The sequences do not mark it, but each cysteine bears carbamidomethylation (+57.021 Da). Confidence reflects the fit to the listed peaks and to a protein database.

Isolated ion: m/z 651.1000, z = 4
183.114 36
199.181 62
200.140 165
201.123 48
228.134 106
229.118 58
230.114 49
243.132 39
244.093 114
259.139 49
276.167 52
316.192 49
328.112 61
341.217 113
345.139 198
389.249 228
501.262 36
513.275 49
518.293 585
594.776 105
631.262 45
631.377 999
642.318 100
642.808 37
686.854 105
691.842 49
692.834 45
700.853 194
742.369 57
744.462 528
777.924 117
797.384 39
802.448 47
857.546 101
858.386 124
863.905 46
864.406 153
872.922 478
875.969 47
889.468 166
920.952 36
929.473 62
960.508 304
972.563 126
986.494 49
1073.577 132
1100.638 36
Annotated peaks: y2 +TR (276.167) | y3 +I (389.249) | y4 +E (518.293) | y5 +I (631.377) | y5^2 (316.192) | y6 +L (744.462) | y7 +L (857.546) | y8 +D (972.563) | y9 +Q (1100.638) | b4 (513.275) | b5 +E (642.318) | b7 +TD (858.386) | b8 +K (986.494) | b10^2 +SD (594.776) | b12^2 +LV (700.853) | b13^3 +T (501.262) | b15^2 +QD (872.922) | b16^2 +L (929.473) | y2-17 (259.139) | b11-17^2 (642.808) | b12-18^2 (691.842) | b13-18^2 (742.369) | b15-18^2 (863.905) | b15-17^2 (864.406) | b16-17^2 (920.952) | internal VT-18 (183.114) | internal VT (201.123) | internal ID (229.118) | internal TQ (230.114) | internal IE (243.132) | internal QD (244.093) | internal TQD (345.139)
Top candidate: QRIDETDKSDLVTQDLLIEITR
Assignment confidence: very strong, 99%
Modified residues: none; Elemental formula: C110H189N31O41; Monoisotopic mass: 2600.3657 Da; Precursor mass error: +2.0 ppm; Intensity explained: 76%; From protein: Starvation-inducible DNA protecting protein (RAM_45510, A0A9R0P7B7); Organism: Amycolatopsis mediterranei; Precursor neutral mass: 2600.371 Da; Order taken from the database: Q1-D4, T6-D7, S9-D10, L11-V12, T21-R22

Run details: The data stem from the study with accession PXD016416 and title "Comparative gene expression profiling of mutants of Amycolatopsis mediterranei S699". The specimen is from Amycolatopsis mediterranei S699. Recorded for this sample: material: cells. Digestion: trypsin. The data come from Q Exactive.